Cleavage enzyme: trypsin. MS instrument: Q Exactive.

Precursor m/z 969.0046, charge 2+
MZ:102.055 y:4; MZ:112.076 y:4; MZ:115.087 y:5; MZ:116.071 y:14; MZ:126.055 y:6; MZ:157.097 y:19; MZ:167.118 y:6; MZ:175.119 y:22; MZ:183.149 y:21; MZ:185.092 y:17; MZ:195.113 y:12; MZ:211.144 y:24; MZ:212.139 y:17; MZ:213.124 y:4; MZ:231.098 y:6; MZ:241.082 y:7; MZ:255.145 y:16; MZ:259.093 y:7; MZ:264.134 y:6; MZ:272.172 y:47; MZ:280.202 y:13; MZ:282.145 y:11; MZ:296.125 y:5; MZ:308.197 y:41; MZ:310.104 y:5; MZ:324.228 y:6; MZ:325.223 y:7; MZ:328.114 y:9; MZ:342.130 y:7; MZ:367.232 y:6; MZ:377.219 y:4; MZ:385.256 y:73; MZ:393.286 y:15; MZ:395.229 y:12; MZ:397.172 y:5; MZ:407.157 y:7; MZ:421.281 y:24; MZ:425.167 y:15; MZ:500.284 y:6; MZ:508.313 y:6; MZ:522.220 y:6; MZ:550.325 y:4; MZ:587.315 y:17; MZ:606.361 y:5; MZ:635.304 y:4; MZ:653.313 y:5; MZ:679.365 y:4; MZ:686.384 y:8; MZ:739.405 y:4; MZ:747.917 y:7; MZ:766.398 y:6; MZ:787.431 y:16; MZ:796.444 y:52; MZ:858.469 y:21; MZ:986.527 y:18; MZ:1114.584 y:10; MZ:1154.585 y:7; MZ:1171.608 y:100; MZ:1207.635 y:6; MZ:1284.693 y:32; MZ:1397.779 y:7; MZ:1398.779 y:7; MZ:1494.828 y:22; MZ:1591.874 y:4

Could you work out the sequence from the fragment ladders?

Neutral precursor mass: 1935.995 Da, from m/z 969.0046 at charge 2+.

y series (read from the C-terminus; start 19.018, water plus a proton):
y1 175.119: +156.101 = R
y2 272.172: +97.053 = P
y3 385.256: +113.084 = L/I
y4 500.284: +115.028 = D
y5 587.315: +87.031 = S
y6 686.384: +99.069 = V
y7 787.431: +101.047 = T
y8 858.469: +71.038 = A
y9 986.527: +128.058 = Q
y10 1114.584: +128.057 = Q
y11 1171.608: +57.024 = G
y12 1284.693: +113.085 = L/I
y13 1397.779: +113.086 = L/I
y14 1494.828: +97.049 = P
y15 1591.874: +97.046 = P
Whole peptide (MH+) minus the last y ion: 345.13 = unidentified residues

b fragments, read from the N-terminus, starting with one proton (1.007):
b2 259.093: +258.086 = a mass that would fit E + E
b ion 653.313: +394.220 = unidentified residues
b ion 766.398: +113.085 = L/I

b 259.093 plus y 1591.874 differs from the neutral mass plus two protons by 87.04 = S

The steps fix {258.086}SPPLLGQQATVSDLPR, where a mass stands for residues that they leave open. Mass does not tell L from I, so L stands for either.

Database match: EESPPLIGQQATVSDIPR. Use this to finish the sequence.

EE weighs 258.085, for the gap of 258.086.
Peptide mass: 1935.990 Da (calculated).

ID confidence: confident
Explained peaks: y11 (1171.608); y3 (385.256); y15++ (796.444); y2 (272.172); PPL internal (308.197); y12 (1284.693); PPLI internal (421.281); PL internal (211.144); y14 (1494.828); y1 (175.119); y8 (858.469); PL-CO internal (183.149); SP-CO internal (157.097); y9 (986.527); SP internal (185.092); y5 (587.315); y2-NH3 (255.145); y7 (787.431); b4-H2O (425.167); PP internal (195.113); SPPL internal (395.229); SPP internal (282.145); y10 (1114.584); b3-H2O (328.114); y6 (686.384); b2 (259.093); y13 isotope (1398.779); y11-NH3 (1154.585); y14++ (747.917); y13 (1397.779); b2-H2O (241.082); PP-CO internal (167.118); SPP-H2O internal (264.134); a2 (231.098); b5-H2O (522.220); b7 (766.398); PLI internal (324.228); y4 (500.284); PPLIGQ internal (606.361); b6 (653.313); a1 (102.055); y14-NH3++ (739.405); y15 (1591.874); b6-H2O (635.304)